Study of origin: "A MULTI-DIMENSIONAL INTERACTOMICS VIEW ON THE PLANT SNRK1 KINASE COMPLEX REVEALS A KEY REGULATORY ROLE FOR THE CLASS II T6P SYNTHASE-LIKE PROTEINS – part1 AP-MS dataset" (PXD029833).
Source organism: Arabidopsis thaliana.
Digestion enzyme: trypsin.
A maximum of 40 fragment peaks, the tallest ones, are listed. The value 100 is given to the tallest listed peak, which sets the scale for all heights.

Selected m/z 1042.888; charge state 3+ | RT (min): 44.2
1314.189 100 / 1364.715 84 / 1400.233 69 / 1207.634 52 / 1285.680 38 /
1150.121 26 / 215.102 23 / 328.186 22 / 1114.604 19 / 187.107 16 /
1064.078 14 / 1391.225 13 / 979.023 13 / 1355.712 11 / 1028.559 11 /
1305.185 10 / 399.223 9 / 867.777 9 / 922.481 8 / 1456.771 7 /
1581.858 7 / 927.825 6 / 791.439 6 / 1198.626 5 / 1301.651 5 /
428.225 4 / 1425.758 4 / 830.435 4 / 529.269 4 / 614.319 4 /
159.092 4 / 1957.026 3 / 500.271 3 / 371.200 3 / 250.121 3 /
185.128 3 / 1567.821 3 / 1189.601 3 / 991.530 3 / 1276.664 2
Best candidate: DVIATGGVDATAVLFDRPSGQILSTLTGHSK 0.99
Mods: none; Formula: C136H224N38O46; Calculated monoisotopic mass: 3125.6357 Da; Explained intensity: 94%; Bond coverage: 19 of 30; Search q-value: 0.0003
Interpreted peaks: y26²⁺ (1314.189) | y27²⁺ (1364.715) | y28²⁺ (1400.233) | y23²⁺ (1207.634) | y25²⁺ (1285.680) | y22²⁺ (1150.121) | b2 (215.102) | b3 (328.186) | y21²⁺ (1114.604) | a2 (187.107) | y20²⁺ (1064.078) | y28-H2O²⁺ (1391.225) | y18²⁺ (979.023) | y27-H2O²⁺ (1355.712) | y19²⁺ (1028.559) | y26-H2O²⁺ (1305.185) | b4 (399.223) | y17²⁺ (922.481) | y29²⁺ (1456.771) | y15 (1581.858) | y15²⁺ (791.439) | y23-H2O²⁺ (1198.626) | y4 (428.225) | y14 (1425.758) | y8 (830.435) | y5 (529.269) | b7 (614.319) | b5 (500.271) | y3 (371.200) | internal IA (185.128) | y25-H2O²⁺ (1276.664)